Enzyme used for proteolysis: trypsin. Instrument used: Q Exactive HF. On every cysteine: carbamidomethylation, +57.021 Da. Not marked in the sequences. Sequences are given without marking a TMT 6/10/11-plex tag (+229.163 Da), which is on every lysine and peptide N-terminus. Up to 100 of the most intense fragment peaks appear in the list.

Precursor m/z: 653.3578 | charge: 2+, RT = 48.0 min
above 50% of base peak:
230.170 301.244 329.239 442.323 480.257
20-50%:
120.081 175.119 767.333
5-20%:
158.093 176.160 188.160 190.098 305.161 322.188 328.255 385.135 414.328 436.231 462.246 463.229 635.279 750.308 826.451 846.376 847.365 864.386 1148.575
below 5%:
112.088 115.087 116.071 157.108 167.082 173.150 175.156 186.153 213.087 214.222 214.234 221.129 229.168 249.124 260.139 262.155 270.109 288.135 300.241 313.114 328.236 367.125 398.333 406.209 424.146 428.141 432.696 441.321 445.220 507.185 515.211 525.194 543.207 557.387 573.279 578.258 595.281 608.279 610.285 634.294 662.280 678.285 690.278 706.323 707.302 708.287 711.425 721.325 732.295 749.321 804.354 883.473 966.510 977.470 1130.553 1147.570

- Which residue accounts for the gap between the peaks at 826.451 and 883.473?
  The match is glycine (G): gap 57.022, residue mass 57.021.

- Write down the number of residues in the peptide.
  It has 10 residues.

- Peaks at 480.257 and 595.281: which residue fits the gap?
  The match is aspartate (D): gap 115.024, residue mass 115.027.

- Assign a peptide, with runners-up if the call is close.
  VIPN[Deamidated]GDGTFR (0.95)

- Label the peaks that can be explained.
  329.239  b1+
230.170  whole tag
480.257  y4+
301.244  a1+
442.323  b2+
175.119  y1+
120.081  imm(F)
767.333  y7+
864.386  y8+
305.161  y2-NH3+
414.328  a2+
385.135  int. PN[Deamidated]GD
158.093  y1-NH3+
847.365  y8-NH3+
635.279  y6-NH3+
462.246  y4-H2O+
750.308  y7-NH3+
322.188  y2+
846.376  y8-H2O+
463.229  y4-NH3+
826.451  b6+
112.088  imm(R-NH3)
749.321  y7-H2O+
883.473  b7+
634.294  y6-H2O+
578.258  y5-NH3+
221.129  int. TF-CO
270.109  int. PN[Deamidated]G
406.209  y3-NH3+
213.087  int. PN[Deamidated]
543.207  int. PN[Deamidated]GDGT
432.696  y8++
966.510  b8-H2O+
249.124  int. TF
977.470  y9+
157.108  y1-H2O+
711.425  b5+
595.281  y5+

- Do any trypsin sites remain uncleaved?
  No.